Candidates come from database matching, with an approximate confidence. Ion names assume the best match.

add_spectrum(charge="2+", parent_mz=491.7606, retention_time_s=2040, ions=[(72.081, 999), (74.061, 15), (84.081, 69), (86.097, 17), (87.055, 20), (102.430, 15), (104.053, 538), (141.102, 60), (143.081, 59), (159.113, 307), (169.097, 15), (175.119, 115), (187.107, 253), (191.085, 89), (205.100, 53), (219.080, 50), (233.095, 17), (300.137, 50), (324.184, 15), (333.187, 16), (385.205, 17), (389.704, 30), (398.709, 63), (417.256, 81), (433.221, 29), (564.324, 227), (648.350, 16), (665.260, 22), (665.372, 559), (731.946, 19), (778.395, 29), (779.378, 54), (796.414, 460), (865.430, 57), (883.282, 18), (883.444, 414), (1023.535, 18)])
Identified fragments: 175.119 is y1, 417.256 is y2, 564.324 is y3, 665.372 is y4, 333.187 is y4^2+, 796.414 is y5, 398.709 is y5^2+, 883.444 is y6, 187.107 is b2, 648.350 is y4-17, 324.184 is y4-18^2+, 778.395 is y5-18, 779.378 is y5-17, 389.704 is y5-18^2+, 865.430 is y6-18, 433.221 is y6-18^2+, 169.097 is b2-18, 300.137 is b3-18, 159.113 is a2, 191.085 is internal SM-28, 205.100 is internal MT-28, 219.080 is internal SM, 233.095 is internal MT, 72.081 is imm. V, 74.061 is imm. T, 104.053 is imm. M
Suggested sequence: VSMTFK(gg)R
Match confidence: very strong, 99%
Mods: a diglycine remnant of ubiquitin on K6
Molecular formula: C42H71N13O12S
Calculated monoisotopic mass: 981.5066 Da
Matched intensity: 93%
Bond coverage: 6 of 6
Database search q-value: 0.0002
Source protein: Lysosomal-associated transmembrane protein 4A (Laptm4a, Q60961)
Residues: 2-8
Precursor neutral mass: 981.507 Da

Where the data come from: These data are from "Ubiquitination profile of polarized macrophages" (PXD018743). Organism of origin: Mus musculus. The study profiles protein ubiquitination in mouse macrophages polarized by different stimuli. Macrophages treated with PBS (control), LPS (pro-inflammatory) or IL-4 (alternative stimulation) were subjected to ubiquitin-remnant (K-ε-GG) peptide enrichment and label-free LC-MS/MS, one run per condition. The sample: material: macrophages; treatment: interleukin-4; extract: K-ε-GG ubiquitin remnant peptide enrichment. Digestion enzyme: trypsin. Setup: Q Exactive, HCD.